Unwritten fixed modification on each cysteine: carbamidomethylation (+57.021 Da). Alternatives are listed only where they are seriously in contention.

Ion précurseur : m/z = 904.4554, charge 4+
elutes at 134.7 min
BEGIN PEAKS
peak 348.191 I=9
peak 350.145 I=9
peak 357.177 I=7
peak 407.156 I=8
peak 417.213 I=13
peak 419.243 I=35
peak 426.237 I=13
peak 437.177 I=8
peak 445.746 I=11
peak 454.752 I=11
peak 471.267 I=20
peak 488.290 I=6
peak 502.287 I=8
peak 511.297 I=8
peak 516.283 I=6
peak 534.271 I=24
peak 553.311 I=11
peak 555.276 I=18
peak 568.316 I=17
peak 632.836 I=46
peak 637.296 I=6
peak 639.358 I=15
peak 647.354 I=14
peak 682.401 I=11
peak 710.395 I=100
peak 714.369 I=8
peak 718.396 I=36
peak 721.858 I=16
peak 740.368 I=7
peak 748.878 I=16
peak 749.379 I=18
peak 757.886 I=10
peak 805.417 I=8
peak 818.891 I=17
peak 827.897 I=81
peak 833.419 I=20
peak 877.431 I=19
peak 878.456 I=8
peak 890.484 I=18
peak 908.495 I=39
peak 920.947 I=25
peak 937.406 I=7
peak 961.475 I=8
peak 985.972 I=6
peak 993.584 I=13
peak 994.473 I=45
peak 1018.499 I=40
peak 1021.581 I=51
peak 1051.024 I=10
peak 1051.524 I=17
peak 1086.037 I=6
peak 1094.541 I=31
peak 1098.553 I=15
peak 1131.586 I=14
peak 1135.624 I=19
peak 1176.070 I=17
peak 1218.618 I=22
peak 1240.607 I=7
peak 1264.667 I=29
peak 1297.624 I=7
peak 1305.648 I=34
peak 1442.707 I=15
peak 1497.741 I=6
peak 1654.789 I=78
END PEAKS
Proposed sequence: TGVGRPAAPTLNEYSLFSVPDHSSLGQDAIDMLR [near certain, 99%]
PTMs: none
Theoretical neutral mass: 3613.7835 Da
Precursor mass error: +2.5 ppm
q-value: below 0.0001
Neutral mass: 3613.792 Da
Peak annotations: 419.24: y3, 534.27: y4, 647.35: y5, 718.40: y6, 833.42: y7, 417.21: y7^2, 961.48: y8, 1018.50: y9, 1131.59: y10, 1218.62: y11, 1305.65: y12, 1442.71: y13, 721.86: y13^2, 1654.79: y15, 827.90: y15^2, 877.43: y16^2, 920.95: y17^2, 994.47: y18^2, 1051.02: y19^2, 1094.54: y20^2, 1176.07: y21^2, 1297.62: y23^2, 471.27: b5, 568.32: b6, 639.36: b7, 710.40: b8, 908.50: b10, 454.75: b10^2, 1021.58: b11, 511.30: b11^2, 1135.62: b12, 1264.67: b13, 632.84: b13^2, 714.37: b14^2, 757.89: b15^2, 818.89: y15-H2O^2, 985.97: y18-NH3^2, 890.48: b10-H2O, 445.75: b10-H2O^2, 502.29: b11-H2O^2, 1497.74: b15-NH3, 748.88: b15-H2O^2, 805.42: b16-H2O^2, 682.40: a8, 993.58: a11, 348.19: SLF internal, 350.15: PDH internal, 357.18: LNE internal, 407.16: NEY internal, 426.24: PTLN internal, 437.18: PDHS internal, 555.28: PTLNE internal, 637.30: PDHSSL internal, 749.38: b15-H2O^2 iso1, 1051.52: y19^2 iso1

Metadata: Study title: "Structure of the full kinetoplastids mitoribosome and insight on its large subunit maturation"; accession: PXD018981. The study's record names Leishmania tarentolae and Trypanosoma cruzi cruzi. Protein digestion was performed with trypsin. Measurements were performed with Q Exactive as the instrument.